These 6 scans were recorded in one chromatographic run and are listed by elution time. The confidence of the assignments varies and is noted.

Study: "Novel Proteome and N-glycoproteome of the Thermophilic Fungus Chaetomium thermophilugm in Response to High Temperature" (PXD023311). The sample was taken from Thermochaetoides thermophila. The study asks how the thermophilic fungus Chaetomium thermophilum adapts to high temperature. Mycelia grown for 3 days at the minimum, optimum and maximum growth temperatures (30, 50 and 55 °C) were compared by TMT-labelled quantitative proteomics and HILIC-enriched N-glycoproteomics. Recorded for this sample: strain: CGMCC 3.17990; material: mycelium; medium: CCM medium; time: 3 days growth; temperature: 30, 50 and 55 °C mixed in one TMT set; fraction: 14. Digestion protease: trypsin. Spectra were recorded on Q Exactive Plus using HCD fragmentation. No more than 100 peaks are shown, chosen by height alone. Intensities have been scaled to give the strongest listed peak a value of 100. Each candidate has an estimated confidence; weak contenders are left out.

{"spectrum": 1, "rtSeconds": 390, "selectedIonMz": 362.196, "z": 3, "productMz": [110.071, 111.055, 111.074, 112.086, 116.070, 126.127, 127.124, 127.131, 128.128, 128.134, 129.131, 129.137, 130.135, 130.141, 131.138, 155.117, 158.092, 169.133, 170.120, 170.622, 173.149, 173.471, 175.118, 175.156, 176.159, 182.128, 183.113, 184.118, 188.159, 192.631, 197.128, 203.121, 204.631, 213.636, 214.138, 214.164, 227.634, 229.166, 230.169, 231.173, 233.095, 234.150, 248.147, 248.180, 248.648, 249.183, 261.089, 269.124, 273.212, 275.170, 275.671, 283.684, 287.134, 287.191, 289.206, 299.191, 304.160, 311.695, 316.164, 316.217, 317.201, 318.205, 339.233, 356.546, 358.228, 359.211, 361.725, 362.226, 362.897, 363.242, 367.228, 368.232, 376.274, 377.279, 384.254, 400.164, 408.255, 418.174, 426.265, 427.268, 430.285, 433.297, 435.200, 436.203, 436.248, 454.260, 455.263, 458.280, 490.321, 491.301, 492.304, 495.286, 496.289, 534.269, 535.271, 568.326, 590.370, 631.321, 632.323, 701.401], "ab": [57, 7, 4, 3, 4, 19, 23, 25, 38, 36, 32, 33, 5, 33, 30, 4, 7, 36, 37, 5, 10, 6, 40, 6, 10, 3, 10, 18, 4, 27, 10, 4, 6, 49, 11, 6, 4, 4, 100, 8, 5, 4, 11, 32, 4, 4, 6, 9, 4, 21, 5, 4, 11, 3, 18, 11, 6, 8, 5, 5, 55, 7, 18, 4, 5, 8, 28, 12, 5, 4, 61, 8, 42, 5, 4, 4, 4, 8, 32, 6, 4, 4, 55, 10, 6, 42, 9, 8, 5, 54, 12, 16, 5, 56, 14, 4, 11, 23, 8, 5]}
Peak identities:
| m/z | ion |
|---|---|
| 175.12 | y1 +R |
| 304.16 | y2 +E |
| 435.20 | y3 +M |
| 534.27 | y4 +V |
| 631.32 | y5 +P |
| 316.16 | y5++ |
| 317.20 | b1 +[TMT6plex]-S |
| 454.26 | b2 +H |
| 227.63 | b2++ |
| 158.09 | y1-NH3 |
| 287.13 | y2-NH3 |
| 418.17 | y3-NH3 |
| 436.25 | b2-H2O |
| 289.21 | a1 |
| 426.27 | a2 |
| 110.07 | immonium H |
| 112.09 | immonium R-NH3 |
| 230.17 | cleaved tag |
| 126.13 | tag reporter |
| 127.12 | tag reporter |
| 127.13 | tag reporter |
| 128.13 | tag reporter |
| 128.13 | tag reporter |
| 129.13 | tag reporter |
| 129.14 | tag reporter |
| 130.14 | tag reporter |
| 130.14 | tag reporter |
| 131.14 | tag reporter |
| 111.07 | immonium H isotope |
| 231.17 | cleaved tag isotope |
| 318.21 | b1 isotope |
| 427.27 | a2 isotope |
| 436.20 | y3 isotope |
| 455.26 | b2 isotope |
| 535.27 | y4 isotope |
| 632.32 | y5 isotope |
Sequence: [TMT6plex]-SHPVMER 0.95
Molecular formula: C43[13C]4H78N13[15N]O13S | Neutral mass: 1083.566 Da

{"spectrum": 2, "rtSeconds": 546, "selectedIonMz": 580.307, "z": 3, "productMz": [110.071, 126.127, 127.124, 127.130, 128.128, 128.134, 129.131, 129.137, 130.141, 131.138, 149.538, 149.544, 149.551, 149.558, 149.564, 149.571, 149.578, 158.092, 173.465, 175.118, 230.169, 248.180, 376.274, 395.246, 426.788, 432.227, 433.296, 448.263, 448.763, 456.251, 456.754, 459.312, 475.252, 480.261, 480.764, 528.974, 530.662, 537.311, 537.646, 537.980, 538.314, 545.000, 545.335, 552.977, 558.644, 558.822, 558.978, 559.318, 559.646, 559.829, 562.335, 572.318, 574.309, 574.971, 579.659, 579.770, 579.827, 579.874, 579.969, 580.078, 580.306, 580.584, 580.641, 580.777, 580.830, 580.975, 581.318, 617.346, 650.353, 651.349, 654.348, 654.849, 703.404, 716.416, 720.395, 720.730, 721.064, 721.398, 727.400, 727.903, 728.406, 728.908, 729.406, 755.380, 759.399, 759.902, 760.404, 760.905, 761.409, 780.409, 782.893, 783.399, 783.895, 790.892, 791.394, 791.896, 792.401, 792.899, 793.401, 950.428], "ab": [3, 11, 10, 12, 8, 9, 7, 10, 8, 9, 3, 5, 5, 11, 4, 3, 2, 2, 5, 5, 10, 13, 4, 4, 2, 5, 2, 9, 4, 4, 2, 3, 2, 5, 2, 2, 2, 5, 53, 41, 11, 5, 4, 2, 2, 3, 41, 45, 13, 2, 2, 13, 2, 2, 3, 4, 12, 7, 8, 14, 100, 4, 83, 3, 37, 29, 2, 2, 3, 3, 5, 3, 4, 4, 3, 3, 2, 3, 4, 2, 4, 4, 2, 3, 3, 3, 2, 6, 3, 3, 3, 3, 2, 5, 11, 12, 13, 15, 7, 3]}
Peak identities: nothing assigned
Sequence: no confident match
Neutral mass: 1737.899 Da

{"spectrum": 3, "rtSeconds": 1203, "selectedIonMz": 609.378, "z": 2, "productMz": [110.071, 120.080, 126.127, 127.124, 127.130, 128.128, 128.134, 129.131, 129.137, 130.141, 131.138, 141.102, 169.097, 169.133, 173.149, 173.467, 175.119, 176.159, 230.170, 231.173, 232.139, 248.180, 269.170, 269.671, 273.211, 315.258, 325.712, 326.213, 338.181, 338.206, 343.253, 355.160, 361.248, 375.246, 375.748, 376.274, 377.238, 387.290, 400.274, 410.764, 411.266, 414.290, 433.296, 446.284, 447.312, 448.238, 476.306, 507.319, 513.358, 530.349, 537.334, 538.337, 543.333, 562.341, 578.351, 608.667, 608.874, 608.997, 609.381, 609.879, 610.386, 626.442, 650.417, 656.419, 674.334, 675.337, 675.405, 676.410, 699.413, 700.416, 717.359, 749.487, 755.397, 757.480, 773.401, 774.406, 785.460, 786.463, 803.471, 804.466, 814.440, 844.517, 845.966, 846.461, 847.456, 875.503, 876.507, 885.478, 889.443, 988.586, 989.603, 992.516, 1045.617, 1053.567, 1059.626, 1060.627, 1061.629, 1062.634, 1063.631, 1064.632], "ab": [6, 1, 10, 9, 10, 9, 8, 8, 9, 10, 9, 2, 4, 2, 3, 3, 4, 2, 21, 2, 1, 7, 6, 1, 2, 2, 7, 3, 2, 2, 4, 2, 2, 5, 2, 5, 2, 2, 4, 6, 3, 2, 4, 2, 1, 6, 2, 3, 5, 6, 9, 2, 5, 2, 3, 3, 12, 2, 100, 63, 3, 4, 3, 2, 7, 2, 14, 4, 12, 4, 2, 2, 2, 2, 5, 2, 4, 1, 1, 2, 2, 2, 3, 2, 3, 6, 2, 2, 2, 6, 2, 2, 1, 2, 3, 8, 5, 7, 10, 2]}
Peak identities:
| m/z | ion |
|---|---|
| 376.27 | y1 +K[TMT6plex] |
| 433.30 | y2 +G |
| 562.34 | y3 +E |
| 804.47 | y5 +EL |
| 875.50 | y6 +A |
| 343.25 | b1 +[TMT6plex]-I |
| 414.29 | b2 +A |
| 543.33 | b3 +E |
| 656.42 | b4 +L |
| 785.46 | b5 +E |
| 315.26 | a1 |
| 609.38 | precursor++ |
| 230.17 | cleaved tag |
| 126.13 | tag reporter |
| 127.12 | tag reporter |
| 127.13 | tag reporter |
| 128.13 | tag reporter |
| 128.13 | tag reporter |
| 129.13 | tag reporter |
| 129.14 | tag reporter |
| 130.14 | tag reporter |
| 131.14 | tag reporter |
| 231.17 | cleaved tag isotope |
| 609.88 | precursor++ isotope |
| 610.39 | precursor++ 2nd isotope |
| 786.46 | b5 isotope |
| 876.51 | y6 isotope |
Sequence: [TMT6plex]-IAELEGK[TMT6plex] 0.75; or something unlisted 0.25
Neutral mass: 1216.741 Da

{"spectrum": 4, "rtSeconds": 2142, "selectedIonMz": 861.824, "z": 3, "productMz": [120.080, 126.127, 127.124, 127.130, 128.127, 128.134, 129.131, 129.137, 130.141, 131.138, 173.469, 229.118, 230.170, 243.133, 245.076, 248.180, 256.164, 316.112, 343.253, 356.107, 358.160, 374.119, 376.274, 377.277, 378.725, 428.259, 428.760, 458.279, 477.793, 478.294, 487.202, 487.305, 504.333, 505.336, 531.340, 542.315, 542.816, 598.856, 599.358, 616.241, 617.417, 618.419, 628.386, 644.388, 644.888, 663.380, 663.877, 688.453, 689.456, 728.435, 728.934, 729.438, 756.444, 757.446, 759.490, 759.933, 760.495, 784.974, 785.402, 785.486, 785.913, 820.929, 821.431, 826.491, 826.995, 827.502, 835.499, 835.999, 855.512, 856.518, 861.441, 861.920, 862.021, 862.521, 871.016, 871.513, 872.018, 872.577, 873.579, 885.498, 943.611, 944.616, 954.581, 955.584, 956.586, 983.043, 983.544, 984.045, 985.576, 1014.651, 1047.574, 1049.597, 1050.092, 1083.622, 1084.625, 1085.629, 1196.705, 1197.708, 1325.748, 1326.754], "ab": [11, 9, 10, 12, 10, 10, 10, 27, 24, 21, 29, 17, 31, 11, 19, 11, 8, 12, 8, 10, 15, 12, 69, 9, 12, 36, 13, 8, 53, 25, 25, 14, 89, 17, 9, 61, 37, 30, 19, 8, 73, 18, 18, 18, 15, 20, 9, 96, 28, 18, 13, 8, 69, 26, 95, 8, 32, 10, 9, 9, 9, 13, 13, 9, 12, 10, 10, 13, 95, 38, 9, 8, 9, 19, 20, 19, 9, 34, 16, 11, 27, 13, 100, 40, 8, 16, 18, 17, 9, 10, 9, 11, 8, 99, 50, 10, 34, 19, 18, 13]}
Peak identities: nothing assigned
Sequence: unidentified
Neutral mass: 2582.450 Da

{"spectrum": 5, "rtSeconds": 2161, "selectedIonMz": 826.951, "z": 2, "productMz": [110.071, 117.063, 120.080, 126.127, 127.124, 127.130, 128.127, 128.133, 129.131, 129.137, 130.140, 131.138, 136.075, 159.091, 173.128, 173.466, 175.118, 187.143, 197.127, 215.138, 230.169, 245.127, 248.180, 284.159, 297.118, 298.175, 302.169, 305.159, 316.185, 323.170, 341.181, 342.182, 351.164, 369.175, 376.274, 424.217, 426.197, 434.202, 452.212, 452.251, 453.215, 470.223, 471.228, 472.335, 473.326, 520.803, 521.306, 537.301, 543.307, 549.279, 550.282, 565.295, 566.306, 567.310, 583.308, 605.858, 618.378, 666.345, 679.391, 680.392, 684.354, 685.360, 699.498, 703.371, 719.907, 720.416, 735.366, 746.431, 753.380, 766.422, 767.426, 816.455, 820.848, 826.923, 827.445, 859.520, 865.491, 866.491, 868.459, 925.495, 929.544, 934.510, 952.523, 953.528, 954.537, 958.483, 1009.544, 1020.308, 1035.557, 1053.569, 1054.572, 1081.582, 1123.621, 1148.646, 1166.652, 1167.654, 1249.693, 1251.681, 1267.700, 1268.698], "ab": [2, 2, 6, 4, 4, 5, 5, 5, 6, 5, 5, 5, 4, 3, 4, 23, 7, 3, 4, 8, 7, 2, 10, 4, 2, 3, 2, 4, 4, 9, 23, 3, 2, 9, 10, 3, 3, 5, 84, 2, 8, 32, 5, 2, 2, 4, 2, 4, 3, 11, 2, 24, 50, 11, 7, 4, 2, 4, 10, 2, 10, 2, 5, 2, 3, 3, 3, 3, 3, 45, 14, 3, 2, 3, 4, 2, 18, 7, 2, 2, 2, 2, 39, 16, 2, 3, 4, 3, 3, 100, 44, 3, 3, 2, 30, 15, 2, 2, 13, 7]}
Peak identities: nothing assigned
Sequence: none found
Neutral mass: 1651.887 Da

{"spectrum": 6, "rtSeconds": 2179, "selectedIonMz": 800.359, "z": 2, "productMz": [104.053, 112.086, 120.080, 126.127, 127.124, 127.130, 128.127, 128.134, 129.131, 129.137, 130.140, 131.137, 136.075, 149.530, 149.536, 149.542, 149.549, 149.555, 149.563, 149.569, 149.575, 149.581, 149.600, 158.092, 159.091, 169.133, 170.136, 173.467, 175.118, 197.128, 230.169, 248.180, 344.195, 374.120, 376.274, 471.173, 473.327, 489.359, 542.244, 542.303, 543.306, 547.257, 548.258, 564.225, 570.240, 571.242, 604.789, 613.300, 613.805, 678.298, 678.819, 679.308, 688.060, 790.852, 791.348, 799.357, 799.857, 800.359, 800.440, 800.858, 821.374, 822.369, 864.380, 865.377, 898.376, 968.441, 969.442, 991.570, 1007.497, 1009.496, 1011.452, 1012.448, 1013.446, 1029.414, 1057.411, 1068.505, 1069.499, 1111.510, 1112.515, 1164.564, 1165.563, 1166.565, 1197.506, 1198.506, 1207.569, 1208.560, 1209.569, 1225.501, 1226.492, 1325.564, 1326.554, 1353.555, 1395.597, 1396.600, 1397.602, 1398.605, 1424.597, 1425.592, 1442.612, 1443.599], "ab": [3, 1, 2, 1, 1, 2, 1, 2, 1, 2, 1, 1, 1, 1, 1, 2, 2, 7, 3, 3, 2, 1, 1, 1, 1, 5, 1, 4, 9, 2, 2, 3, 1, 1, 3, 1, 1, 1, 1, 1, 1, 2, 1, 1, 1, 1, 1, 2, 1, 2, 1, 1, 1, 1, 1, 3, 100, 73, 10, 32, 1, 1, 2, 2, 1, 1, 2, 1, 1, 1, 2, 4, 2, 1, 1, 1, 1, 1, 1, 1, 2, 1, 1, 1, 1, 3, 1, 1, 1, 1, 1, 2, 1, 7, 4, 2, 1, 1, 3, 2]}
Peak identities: nothing assigned
Sequence: no peptide assigned
Neutral mass: 1598.703 Da